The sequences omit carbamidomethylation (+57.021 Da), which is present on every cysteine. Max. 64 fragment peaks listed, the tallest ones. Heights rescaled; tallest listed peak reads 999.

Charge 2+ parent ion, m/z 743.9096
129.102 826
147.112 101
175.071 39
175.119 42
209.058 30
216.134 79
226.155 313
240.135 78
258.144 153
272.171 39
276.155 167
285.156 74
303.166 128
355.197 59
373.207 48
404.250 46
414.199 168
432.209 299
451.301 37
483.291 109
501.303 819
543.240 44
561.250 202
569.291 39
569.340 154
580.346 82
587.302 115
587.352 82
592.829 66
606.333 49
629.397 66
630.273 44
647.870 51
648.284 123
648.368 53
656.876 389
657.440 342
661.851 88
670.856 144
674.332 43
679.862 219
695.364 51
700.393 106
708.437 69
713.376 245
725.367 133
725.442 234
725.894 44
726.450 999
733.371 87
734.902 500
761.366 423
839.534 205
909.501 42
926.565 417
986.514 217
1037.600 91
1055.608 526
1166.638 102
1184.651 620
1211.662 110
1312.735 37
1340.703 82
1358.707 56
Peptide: SSKEESLPKPKEK
Probability correct: 99%
Other contenders: none in contention
Share of listed intensity explained: 82%
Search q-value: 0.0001
From protein: MICOS complex subunit MIC27 (APOOL, Q6UXV4)
Location: 186-198
Taxon: Homo sapiens
Residues whose order the peaks leave open: none
Ions assigned: 147.112 -> y1; 276.155 -> y2; 404.250 -> y3; 501.303 -> y4; 629.397 -> y5; 726.450 -> y6; 839.534 -> y7; 926.565 -> y8; 1055.608 -> y9; 1184.651 -> y10; 592.829 -> y10^2+; 1312.735 -> y11; 656.876 -> y11^2+; 700.393 -> y12^2+; 175.071 -> b2; 303.166 -> b3; 432.209 -> b4; 561.250 -> b5; 648.284 -> b6; 761.366 -> b7; 986.514 -> b9; 1211.662 -> b11; 606.333 -> b11^2+; 1340.703 -> b12; 670.856 -> b12^2+; 129.102 -> y1-H2O; 258.144 -> y2-H2O; 483.291 -> y4-H2O; 708.437 -> y6-H2O; 1037.600 -> y9-H2O; 1166.638 -> y10-H2O; 647.870 -> y11-H2O^2+; 648.368 -> y11-NH3^2+; 285.156 -> b3-H2O; 414.199 -> b4-H2O; 543.240 -> b5-H2O; 630.273 -> b6-H2O; 661.851 -> b12-H2O^2+; 733.371 -> a7; 734.902 -> prec-H2O^2+; 216.134 -> int(SK); 226.155 -> int(PK); 355.197 -> int(PKE); 451.301 -> int(PKPK); 580.346 -> int(PKPKE)

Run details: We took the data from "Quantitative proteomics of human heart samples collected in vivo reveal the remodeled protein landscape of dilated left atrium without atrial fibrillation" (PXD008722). Source species: Homo sapiens. Sample details: material: right atrium biopsy; clinical group: mitral valve regurgitation; fraction: 8. Protease used: trypsin. Note that the data were acquired on Q Exactive with HCD fragmentation.